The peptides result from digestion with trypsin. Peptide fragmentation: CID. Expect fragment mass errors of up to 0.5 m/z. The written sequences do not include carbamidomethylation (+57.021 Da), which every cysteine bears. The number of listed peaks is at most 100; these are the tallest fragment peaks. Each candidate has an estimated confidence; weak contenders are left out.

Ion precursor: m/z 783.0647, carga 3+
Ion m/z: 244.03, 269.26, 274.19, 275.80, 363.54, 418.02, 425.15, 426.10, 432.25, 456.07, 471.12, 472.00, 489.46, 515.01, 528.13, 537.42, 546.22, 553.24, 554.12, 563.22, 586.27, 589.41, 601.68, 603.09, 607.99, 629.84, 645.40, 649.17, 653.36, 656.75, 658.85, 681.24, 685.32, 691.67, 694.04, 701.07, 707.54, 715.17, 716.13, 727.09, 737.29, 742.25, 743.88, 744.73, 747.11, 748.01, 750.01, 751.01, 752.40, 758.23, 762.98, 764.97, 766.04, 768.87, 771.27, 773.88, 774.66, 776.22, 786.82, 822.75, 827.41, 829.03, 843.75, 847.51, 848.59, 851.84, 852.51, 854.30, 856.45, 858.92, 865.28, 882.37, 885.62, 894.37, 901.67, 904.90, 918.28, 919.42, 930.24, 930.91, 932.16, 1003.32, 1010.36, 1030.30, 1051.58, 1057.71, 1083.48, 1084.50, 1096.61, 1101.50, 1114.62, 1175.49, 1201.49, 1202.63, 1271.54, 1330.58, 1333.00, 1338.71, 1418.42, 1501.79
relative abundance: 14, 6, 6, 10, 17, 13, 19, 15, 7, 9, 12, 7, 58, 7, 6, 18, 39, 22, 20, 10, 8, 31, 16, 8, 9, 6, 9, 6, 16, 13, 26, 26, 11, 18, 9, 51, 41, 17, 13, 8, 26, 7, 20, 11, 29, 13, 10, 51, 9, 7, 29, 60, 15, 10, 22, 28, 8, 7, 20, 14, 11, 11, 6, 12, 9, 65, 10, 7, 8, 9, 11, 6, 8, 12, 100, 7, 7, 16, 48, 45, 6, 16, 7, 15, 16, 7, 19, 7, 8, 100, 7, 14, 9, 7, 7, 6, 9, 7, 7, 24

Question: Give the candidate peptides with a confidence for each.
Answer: LSGETTVQNAVTEVAAMVGENVK
Estimated confidence: confident

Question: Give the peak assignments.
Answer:
489.46,y4
546.22,y5
645.40,y6
847.51,y8
930.91,y18++
589.41,b6
601.68,b12++
1330.58,b13
751.01,b15++
786.82,b16++
851.84,b17++
901.67,b18++
930.24,b19++
1051.58,b21++
1101.50,b22++

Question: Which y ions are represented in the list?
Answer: y4, y5, y6, y8 and y18.

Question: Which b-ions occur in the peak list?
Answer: b6, b12, b13, b15, b16, b17, b18, b19, b21 and b22.

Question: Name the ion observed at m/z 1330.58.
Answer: m/z 1330.58 is assigned as b13, that is, the first 13 residues (LSGETTVQNAVTE), charge 1+.

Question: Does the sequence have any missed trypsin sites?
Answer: No.